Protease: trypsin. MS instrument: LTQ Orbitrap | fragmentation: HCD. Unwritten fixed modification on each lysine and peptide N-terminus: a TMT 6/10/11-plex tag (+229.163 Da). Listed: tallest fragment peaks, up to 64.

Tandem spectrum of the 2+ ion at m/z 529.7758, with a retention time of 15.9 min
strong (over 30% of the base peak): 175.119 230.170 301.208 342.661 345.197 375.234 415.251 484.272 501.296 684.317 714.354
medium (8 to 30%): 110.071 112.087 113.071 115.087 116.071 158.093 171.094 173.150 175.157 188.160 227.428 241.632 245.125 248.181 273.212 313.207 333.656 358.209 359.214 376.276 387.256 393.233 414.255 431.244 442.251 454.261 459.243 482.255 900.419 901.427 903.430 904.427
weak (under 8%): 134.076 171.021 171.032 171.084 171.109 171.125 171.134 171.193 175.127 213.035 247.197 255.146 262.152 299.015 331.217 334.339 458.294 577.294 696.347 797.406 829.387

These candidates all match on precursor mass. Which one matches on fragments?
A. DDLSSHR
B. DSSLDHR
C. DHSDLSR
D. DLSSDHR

C = DHSDLSR. Ion matches (b and y): 3 for A, 3 for B, 10 for C and 3 for D.

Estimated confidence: 0.95
Identified fragments: 110.071 -> immonium H, 112.087 -> immonium R-17, 158.093 -> y1-17, 175.119 -> y1, 230.170 -> cleaved tag, 245.125 -> y2-17, 262.152 -> y2, 333.656 -> b4-18^2, 342.661 -> b4^2, 345.197 -> b1, 358.209 -> y3-17, 375.234 -> y3, 454.261 -> a2, 482.255 -> b2, 577.294 -> y5, 684.317 -> b4, 696.347 -> y6-18, 714.354 -> y6, 797.406 -> b5